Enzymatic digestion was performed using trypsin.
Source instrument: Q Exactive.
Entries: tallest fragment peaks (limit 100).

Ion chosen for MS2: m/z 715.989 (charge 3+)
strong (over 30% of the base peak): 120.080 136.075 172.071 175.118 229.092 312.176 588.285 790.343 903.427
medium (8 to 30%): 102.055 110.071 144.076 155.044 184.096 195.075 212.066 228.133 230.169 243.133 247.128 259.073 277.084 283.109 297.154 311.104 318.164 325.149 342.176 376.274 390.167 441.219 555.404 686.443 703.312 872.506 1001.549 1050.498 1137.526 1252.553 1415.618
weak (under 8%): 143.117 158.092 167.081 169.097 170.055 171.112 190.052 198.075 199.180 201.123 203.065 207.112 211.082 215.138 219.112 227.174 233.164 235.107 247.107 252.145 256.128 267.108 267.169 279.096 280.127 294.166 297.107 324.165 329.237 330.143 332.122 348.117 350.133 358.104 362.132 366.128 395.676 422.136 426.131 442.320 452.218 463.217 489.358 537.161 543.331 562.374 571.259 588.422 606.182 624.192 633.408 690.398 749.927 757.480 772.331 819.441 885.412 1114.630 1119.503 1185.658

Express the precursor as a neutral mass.
2144.945 Da, i.e. (m/z − 1.00728) × 3.

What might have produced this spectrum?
{"NGGLLEM(+15.99)YDSFLSDFEHR": 0.99}

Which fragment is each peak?
102.055 -> imm. E; 110.071 -> imm. H; 120.080 -> imm. F; 136.075 -> imm. Y; 143.117 -> int GL-CO; 144.076 -> a2+; 155.044 -> b2-NH3+; 158.092 -> y1-NH3+; 171.112 -> int GL; 172.071 -> b2+; 175.118 -> y1+; 199.180 -> int LL-CO; 201.123 -> int LS; 203.065 -> int DS; 207.112 -> int SF-CO; 211.082 -> b3-H2O+; 212.066 -> b3-NH3+; 215.138 -> int LE-CO; 227.174 -> int LL; 228.133 -> int GGL; 229.092 -> b3+; 235.107 -> int SF; 243.133 -> int LE; 259.073 -> int EM(+15.99)-H2O; 267.108 -> int EH; 277.084 -> int EM(+15.99); 279.096 -> int YD; 283.109 -> int M(+15.99)Y-CO; 294.166 -> y2-H2O+; 311.104 -> int M(+15.99)Y; 312.176 -> y2+; 324.165 -> b4-H2O+; 325.149 -> b4-NH3+; 332.122 -> int DSF-H2O; 342.176 -> b4+; 348.117 -> int YDS-H2O; 350.133 -> int DSF; 366.128 -> int YDS; 390.167 -> int LEM(+15.99); 395.676 -> y6++; 426.131 -> int M(+15.99)YD; 441.219 -> y3+; 452.218 -> y7++; 463.217 -> int DSFL; 571.259 -> y4-NH3+; 588.285 -> y4+; 703.312 -> y5+; 772.331 -> y6-H2O+; 790.343 -> y6+; 885.412 -> y7-H2O+; 903.427 -> y7+; 1050.498 -> y8+; 1137.526 -> y9+; 1252.553 -> y10+; 1415.618 -> y11+